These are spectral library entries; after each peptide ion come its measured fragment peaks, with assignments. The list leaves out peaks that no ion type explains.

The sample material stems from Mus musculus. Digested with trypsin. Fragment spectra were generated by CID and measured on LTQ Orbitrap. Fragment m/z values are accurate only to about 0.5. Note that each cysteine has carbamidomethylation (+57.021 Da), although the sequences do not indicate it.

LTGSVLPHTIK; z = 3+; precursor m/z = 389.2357
(187.17, 6) a2
(215.21, 12) b2
(476.48, 100) y9(2+)
(527.00, 28) y10(2+)
(595.40, 10) y5
(596.46, 5) y5 iso1
Certainty: 0.98